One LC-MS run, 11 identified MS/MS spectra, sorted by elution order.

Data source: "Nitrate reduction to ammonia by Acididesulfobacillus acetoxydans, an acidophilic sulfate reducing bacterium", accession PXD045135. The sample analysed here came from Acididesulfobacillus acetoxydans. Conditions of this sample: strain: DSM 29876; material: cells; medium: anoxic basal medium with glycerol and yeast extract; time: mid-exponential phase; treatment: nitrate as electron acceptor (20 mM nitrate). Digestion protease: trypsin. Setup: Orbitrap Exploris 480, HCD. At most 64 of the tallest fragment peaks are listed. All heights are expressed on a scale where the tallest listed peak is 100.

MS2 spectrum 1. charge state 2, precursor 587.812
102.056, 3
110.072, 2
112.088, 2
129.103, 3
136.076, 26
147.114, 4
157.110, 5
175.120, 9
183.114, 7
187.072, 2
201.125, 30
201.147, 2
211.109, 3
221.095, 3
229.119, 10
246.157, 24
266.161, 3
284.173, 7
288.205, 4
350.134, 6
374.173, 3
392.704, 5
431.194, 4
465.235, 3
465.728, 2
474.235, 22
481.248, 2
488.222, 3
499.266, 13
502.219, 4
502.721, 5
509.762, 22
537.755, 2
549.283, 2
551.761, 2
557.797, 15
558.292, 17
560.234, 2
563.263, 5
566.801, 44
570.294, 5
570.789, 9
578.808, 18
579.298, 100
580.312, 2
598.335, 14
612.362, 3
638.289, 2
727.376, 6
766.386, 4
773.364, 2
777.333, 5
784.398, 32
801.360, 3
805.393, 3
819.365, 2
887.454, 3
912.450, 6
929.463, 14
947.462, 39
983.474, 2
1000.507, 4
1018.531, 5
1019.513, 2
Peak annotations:
175.12	y1
246.16	y2
563.26	y5
805.39	y7
481.25	y8++
509.76	y9++
612.36	b5
929.46	b8
465.24	b8++
1000.51	b9
157.11	y1-H2O
912.45	b8-NH3
983.47	b9-NH3
578.81	p-H2O++
579.30	p-NH3++
102.06	immonium E
112.09	immonium R-NH3
Putative IDs:
#1 RGRIEGMEAR (99%)
Modifications: none | Molecular formula: C46H83N19O15S | Share of listed intensity explained: 37% | Protein: Elongation factor G (fusA, A0A8S0W1Y7)
Likely also present: EVYGEVSQHK [z=2] - y1 147.11, b2 229.12, y2 284.17, y4 499.27, y5 598.34, y6 727.38, y7 784.40, y8 947.46

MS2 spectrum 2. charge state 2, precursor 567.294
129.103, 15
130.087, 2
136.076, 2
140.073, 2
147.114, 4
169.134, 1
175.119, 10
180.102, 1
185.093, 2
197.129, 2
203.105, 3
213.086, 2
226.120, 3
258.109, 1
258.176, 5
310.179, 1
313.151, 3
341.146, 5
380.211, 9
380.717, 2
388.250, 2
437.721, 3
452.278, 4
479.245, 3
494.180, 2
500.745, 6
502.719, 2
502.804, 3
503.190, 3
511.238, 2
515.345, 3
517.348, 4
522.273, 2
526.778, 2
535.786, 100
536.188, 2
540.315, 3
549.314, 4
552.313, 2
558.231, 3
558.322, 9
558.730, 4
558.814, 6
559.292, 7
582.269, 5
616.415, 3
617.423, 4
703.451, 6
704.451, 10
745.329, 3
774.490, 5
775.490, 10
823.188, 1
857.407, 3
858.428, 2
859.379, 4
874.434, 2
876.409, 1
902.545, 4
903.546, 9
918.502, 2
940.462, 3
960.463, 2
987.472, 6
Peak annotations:
147.11	y1
552.31	y4
582.27	b4
745.33	b5
859.38	b6
987.47	b7
129.10	y1-H2O
130.09	y1-NH3
136.08	immonium Y
Putative IDs:
#1 FRYDYNKK (90%)
Modifications: none | Molecular formula: C53H76N14O14 | Share of listed intensity explained: 12% | Protein: UPF0229 protein ABC1477 (DEACI_1901, A0A8S0XWT2)
Likely also present: ETGAASVTLKR [z=2] - y1 175.12, y4 517.35, y5 616.42, y6 703.45, y7 774.49, y9 902.55

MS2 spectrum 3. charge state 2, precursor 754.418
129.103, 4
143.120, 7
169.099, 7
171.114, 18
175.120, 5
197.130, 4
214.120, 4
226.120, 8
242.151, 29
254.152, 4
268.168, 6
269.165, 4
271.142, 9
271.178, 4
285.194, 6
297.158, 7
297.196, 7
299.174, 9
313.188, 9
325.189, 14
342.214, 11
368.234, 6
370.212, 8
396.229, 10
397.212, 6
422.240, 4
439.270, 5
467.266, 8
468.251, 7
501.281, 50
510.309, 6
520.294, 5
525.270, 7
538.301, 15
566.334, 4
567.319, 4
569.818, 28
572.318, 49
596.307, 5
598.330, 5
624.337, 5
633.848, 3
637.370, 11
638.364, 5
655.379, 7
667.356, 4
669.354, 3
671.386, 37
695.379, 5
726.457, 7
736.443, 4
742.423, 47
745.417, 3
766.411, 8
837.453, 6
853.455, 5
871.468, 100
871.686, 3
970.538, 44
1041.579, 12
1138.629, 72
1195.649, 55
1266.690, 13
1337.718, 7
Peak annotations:
175.12	y1
501.28	y5
572.32	y6
671.39	y7
742.42	y8
871.47	y9
970.54	y10
1041.58	y11
1138.63	y12
569.82	y12++
1195.65	y13
598.33	y13++
1266.69	y14
633.85	y14++
1337.72	y15
171.11	b2
242.15	b3
313.19	b4
370.21	b5
467.27	b6
538.30	b7
637.37	b8
766.41	b9
837.45	b10
853.46	y9-H2O
520.29	b7-H2O
143.12	a2
285.19	a4
342.21	a5
439.27	a6
510.31	a7
745.42	p-H2O++
169.10	int PA
214.12	int AAA
226.12	int AGP
268.17	int PAV
271.14	int AAAG
297.16	int AAGP
325.19	int GPAV
397.21	int PAVE
468.25	int PAVEA
567.32	int PAVEAV
Putative IDs:
#1 VAAAGPAVEAVAPATGR (99%)
Modifications: none | Molecular formula: C65H110N20O21 | Share of listed intensity explained: 87% | Protein: FtsX-like permease family (DEACI_0134, A0A8S0W1L6)

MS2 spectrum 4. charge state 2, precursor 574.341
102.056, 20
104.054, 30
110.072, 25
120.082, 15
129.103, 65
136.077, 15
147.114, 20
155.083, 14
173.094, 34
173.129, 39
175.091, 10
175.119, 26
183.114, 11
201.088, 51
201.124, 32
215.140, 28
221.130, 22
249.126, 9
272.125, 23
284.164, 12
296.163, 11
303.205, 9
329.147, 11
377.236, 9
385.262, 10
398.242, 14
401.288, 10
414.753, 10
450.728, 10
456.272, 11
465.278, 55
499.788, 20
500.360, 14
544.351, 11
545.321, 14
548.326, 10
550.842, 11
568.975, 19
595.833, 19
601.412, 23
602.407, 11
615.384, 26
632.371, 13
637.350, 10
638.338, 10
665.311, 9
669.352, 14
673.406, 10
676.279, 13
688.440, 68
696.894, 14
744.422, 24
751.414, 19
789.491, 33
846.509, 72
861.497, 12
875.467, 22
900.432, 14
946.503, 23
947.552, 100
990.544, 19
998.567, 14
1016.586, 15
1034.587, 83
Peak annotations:
175.12	y1
401.29	y3
500.36	y4
601.41	y5
688.44	y6
789.49	y7
846.51	y8
947.55	y9
1034.59	y10
201.12	b2
414.75	y8-H2O++
465.28	y9-H2O++
1016.59	y10-H2O
183.11	b2-H2O
284.16	b3-H2O
173.13	a2
Putative IDs:
#1 ISTGTSTVLIR (99%)
Modifications: none | Molecular formula: C49H90N14O17 | Share of listed intensity explained: 42% | Protein: RNA polymerase sigma factor 54 interaction domain protein (DEACI_0392, A0A8S0Y1P5)

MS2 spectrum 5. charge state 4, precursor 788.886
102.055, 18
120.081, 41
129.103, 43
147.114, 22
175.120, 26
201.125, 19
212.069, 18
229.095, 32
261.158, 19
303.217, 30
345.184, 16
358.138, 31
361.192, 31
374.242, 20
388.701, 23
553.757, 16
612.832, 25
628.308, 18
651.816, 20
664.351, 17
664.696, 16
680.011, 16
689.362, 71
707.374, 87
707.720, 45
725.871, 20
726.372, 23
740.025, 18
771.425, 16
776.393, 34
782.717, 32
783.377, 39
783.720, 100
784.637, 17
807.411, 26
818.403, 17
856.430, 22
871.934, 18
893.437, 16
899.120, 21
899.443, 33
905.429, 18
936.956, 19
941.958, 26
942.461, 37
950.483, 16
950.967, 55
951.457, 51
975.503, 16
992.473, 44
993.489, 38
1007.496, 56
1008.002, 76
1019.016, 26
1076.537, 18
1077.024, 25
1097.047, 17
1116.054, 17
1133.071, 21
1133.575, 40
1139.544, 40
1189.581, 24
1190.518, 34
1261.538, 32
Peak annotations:
175.12	y1
303.22	y2
689.36	y6
345.18	y6++
776.39	y7
388.70	y7++
905.43	y8
992.47	y9
1139.54	y10
612.83	b11++
725.87	b13++
807.41	b14++
871.93	b15++
950.97	b17++
1007.50	b18++
993.49	b27+++
941.96	b17-H2O++
942.46	b17-NH3++
1116.05	b20-NH3++
784.64	p-NH3++++
102.06	immonium E
120.08	immonium F
726.37	b13++ isotope
1008.00	b18++ isotope
Putative IDs:
#1 DRGLAETDRPLPEYEGTLFSESPSSDKR (90%)
Modifications: none | Molecular formula: C134H210N38O50 | Share of listed intensity explained: 41% | Protein: FtsK gamma domain protein (DEACI_2087, A0A8S0X574)

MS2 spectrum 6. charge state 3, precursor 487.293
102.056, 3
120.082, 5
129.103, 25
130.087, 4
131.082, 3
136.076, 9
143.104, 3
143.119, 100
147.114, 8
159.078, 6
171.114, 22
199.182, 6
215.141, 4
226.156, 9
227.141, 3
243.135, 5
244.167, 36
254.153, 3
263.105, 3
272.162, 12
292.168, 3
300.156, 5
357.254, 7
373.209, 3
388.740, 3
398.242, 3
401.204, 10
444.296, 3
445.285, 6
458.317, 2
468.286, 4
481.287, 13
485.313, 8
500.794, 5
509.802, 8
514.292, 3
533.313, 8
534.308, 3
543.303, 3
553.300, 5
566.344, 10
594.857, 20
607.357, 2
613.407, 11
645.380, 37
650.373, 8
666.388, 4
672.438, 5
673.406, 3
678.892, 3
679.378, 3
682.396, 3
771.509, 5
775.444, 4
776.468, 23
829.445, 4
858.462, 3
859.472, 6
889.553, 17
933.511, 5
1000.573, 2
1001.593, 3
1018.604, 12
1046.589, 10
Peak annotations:
147.11	y1
244.17	y2
357.25	y3
485.31	y4
613.41	y5
776.47	y6
388.74	y6++
889.55	y7
445.29	y7++
1018.60	y8
509.80	y8++
566.34	y9++
594.86	y10++
645.38	y11++
171.11	b2
272.16	b3
129.10	y1-H2O
130.09	y1-NH3
226.16	y2-H2O
227.14	y2-NH3
468.29	y4-NH3
500.79	y8-H2O++
254.15	b3-H2O
553.30	b6-H2O
666.39	b7-H2O
829.45	b8-H2O
543.30	b10-H2O++
143.12	a2
481.29	p-H2O+++
131.08	int TG-CO
159.08	int TG
215.14	int LT
243.14	int LE
292.17	int YK
300.16	int GLE
401.20	int TGLE
533.31	int IYKQ
102.06	immonium E
136.08	immonium Y
Putative IDs:
#1 GLTGLEIYKQLPK (99%)
Modifications: none | Molecular formula: C68H114N16O19 | Share of listed intensity explained: 83% | Protein: CO dehydrogenase/acetyl-CoA synthase delta subunit, TIM barrel (DEACI_1303, A0A8S0VXF1)

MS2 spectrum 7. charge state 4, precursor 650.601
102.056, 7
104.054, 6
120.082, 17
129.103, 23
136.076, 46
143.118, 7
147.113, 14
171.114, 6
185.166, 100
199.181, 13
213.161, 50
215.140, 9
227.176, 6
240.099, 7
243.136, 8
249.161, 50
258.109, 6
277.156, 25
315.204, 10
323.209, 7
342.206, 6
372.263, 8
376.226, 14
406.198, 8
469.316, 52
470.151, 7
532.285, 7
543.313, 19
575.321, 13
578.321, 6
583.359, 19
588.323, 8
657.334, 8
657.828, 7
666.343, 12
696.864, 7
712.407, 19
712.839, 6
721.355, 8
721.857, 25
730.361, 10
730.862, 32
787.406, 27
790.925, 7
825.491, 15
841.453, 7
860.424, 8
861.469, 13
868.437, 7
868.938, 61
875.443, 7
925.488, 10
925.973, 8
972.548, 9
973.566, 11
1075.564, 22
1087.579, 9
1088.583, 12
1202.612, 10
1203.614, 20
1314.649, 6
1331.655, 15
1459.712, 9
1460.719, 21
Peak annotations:
147.11	y1
315.20	y3
575.32	y5
171.11	b2
787.41	b7
790.93	b14++
841.45	b15++
129.10	y1-H2O
143.12	a2
102.06	immonium E
104.05	immonium M
136.08	immonium Y
Putative IDs:
#1 AVLDKMEAQLRPVETPM(ox)VPYPAK (90%)
Modifications: oxidation on M17 | Molecular formula: C116H191N29O34S2 | Share of listed intensity explained: 17% | Protein: Uncharacterized protein (DEACI_1604, A0A8S0WXG5)
Likely also present: VLYIEQDDFLENPPKK [z=3] - b2 213.16, y3 372.26, b3 376.23, y4 469.32, y5 583.36, y7 825.49, y8 972.55, y9 1087.58, y10 1202.61, y12 1459.71

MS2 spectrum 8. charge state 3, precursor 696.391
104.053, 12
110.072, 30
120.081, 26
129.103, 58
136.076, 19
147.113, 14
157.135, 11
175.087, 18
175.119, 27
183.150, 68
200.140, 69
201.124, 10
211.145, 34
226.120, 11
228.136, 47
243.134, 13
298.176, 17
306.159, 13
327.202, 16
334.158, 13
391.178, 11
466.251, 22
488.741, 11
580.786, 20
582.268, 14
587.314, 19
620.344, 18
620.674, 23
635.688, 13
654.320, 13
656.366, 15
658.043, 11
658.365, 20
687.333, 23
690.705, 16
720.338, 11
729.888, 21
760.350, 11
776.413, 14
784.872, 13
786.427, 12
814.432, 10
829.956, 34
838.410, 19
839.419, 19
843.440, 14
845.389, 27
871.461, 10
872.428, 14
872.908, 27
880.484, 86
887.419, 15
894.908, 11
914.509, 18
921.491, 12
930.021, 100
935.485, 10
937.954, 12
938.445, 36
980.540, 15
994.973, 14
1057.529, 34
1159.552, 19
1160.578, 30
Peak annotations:
175.12	y1
656.37	y11++
729.89	y12++
786.43	y13++
829.96	y14++
880.48	y15++
930.02	y16++
620.34	y16+++
658.04	y17+++
228.14	b2
327.20	b3
871.46	y15-H2O++
921.49	y16-NH3++
200.14	a2
110.07	immonium H
120.08	immonium F
620.67	y16+++ isotope
Putative IDs:
#1 NIVTSLFKHERIETTAAR as its M+1 isotope (90%)
Modifications: none | Molecular formula: C91H152N28O28 | Share of listed intensity explained: 39%

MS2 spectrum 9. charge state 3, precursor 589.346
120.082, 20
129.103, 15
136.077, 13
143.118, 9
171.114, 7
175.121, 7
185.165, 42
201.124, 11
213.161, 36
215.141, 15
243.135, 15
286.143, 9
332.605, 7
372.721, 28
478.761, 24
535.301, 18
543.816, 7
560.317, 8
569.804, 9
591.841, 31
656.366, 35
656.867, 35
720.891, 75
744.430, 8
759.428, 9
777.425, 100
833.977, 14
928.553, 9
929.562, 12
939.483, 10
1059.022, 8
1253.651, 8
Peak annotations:
175.12	y1
744.43	y6
372.72	y6++
478.76	y8++
535.30	y9++
591.84	y10++
656.37	y11++
720.89	y12++
777.43	y13++
833.98	y14++
213.16	b2
939.48	y8-NH3
759.43	b13-NH3++
185.17	a2
143.12	int LG-CO
171.11	int LG
215.14	int LE-CO
243.14	int LE
656.87	y11++ isotope
Putative IDs:
#1 VLLEELLPDGRWLGR (90%)
Modifications: none | Molecular formula: C81H132N22O22 | Share of listed intensity explained: 79% | Protein: Ribosomal protein uS12 methylthiotransferase RimO (rimO, A0A8S0X6G2)

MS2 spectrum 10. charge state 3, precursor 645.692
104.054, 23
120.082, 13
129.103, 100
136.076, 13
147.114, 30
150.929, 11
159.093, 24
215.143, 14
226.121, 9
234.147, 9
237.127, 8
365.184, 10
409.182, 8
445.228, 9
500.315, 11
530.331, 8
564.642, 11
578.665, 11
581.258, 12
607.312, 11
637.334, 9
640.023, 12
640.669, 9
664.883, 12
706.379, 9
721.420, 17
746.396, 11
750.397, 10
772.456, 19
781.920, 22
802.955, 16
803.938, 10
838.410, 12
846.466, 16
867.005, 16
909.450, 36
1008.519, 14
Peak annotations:
147.11	y1
530.33	y5
772.46	y7
500.32	y9++
664.88	y12++
721.42	y13++
802.96	y14++
867.01	y15++
607.31	b5
706.38	b6
129.10	y1-H2O
640.02	p-NH3+++
136.08	immonium Y
Putative IDs:
#1 SDKYLVDDVKEIVNAVK (99%)
Modifications: none | Molecular formula: C86H143N21O29 | Share of listed intensity explained: 46% | Protein: Multiple sugar-binding periplasmic receptor ChvE (DEACI_0417, A0A8S0WW24)

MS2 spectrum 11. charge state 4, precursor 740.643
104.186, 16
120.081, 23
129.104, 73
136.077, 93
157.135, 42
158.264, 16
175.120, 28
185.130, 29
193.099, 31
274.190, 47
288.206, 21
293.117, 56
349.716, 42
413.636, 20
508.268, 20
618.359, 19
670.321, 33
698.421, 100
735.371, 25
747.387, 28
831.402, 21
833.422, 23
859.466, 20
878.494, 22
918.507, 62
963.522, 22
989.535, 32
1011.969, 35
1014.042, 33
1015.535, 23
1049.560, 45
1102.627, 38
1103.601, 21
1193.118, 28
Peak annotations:
175.12	y1
274.19	y2
698.42	y6
349.72	y6++
918.51	y8
989.54	y9
1102.63	y10
293.12	b2
157.14	int AI-CO
185.13	int AI
136.08	immonium Y
Putative IDs:
#1 EYIPAIGAGIEEAMQNGILAGYPVLDVR (90%)
Modifications: none | Molecular formula: C133H211N33O41S | Share of listed intensity explained: 48% | Protein: Elongation factor G (fusA, A0A8S0W1Y7)